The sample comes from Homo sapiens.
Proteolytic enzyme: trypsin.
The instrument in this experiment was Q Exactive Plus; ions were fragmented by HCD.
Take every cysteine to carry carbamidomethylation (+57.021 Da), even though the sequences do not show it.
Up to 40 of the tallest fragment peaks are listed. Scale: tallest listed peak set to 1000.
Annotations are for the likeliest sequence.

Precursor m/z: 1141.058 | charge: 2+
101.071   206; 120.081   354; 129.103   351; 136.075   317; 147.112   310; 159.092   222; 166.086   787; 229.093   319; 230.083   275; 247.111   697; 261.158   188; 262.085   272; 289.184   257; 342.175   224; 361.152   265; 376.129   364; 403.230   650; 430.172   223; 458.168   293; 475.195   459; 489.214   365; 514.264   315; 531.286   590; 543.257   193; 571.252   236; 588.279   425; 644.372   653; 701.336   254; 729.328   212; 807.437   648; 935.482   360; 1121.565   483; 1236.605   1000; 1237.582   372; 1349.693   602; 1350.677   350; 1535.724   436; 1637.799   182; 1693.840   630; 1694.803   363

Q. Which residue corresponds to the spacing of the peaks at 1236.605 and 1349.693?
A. Here the gap is 113.088, a match for leucine or isoleucine (L/I) with its residue mass of 113.084.

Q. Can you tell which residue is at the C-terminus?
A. Residue: lysine (K).

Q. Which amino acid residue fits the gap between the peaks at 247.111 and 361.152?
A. That is a gap of 114.041, so it matches asparagine (N) (residue mass 114.043).

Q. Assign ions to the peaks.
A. 147.112 (y1 +K); 289.184 (y3 +AA); 403.230 (y4 +N); 531.286 (y5 +Q); 644.372 (y6 +L); 807.437 (y7 +Y); 935.482 (y8 +Q); 1121.565 (y9 +W); 1236.605 (y10 +D); 1349.693 (y11 +I); 1693.840 (y14 +GTW); 247.111 (b2 +VM(+15.99)); 361.152 (b3 +N); 475.195 (b4 +N); 588.279 (b5 +L); 129.103 (y1-H2O); 514.264 (y5-NH3); 458.168 (b4-NH3); 571.252 (b5-NH3); 729.328 (b7-NH3); 229.093 (internal-NN); 262.085 (internal-M(+15.99)N); 342.175 (internal-NNL); 376.129 (internal-M(+15.99)NN); 430.172 (internal-DWQ); 489.214 (internal-M(+15.99)NNL); 543.257 (internal-IDWQ); 101.071 (immonium Q); 136.075 (immonium Y); 159.092 (immonium W)

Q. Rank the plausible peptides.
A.
  VM(+15.99)NNLGTWIDWQYLQNAAK	99%

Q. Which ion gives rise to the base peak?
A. mz=1236.605; ion=y10; description=the last 10 residues (DWQYLQNAAK), charge 1+

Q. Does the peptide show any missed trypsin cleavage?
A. No site was missed.